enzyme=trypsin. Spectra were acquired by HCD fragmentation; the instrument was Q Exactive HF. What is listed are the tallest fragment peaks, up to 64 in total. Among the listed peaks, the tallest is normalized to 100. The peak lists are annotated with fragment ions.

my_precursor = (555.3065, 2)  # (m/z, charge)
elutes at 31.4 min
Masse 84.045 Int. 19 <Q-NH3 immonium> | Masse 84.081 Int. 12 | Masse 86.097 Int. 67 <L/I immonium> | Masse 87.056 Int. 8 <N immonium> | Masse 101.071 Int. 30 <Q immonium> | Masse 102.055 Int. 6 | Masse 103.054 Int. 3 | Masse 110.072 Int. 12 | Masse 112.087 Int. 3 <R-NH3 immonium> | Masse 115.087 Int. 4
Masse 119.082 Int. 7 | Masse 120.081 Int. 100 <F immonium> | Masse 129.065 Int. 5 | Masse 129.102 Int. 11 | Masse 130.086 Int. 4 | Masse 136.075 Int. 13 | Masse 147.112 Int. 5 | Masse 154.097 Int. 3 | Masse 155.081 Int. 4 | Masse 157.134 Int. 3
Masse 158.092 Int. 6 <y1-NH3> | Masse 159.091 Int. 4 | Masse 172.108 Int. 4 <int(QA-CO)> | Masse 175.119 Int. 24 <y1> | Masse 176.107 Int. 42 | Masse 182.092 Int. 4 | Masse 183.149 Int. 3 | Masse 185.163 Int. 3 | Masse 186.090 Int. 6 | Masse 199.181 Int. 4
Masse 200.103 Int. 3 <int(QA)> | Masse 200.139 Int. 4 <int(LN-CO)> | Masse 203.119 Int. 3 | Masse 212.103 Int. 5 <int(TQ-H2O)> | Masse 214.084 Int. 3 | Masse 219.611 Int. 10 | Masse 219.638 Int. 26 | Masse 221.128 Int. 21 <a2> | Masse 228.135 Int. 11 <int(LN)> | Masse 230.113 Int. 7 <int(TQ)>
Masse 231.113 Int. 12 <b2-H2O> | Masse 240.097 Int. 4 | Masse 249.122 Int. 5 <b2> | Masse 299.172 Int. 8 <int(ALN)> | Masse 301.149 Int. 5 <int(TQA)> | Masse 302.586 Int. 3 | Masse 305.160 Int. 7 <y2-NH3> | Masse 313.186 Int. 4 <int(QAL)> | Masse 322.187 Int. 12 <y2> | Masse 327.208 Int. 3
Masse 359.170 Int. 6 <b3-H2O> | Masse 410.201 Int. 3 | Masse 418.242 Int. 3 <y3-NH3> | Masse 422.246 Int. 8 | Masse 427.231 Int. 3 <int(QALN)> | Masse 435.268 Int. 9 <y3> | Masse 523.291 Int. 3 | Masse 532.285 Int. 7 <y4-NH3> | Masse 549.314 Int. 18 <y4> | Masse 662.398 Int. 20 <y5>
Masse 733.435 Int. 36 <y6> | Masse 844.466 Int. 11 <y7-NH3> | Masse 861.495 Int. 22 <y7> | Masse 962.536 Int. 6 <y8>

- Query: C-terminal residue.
  Residue: arginine (R).

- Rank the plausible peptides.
  FTQALNLFR
Conf.: 99%

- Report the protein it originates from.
  Coatomer alpha subunit, putative (PF3D7_0606700, C6KSR5), residues 1309 to 1317.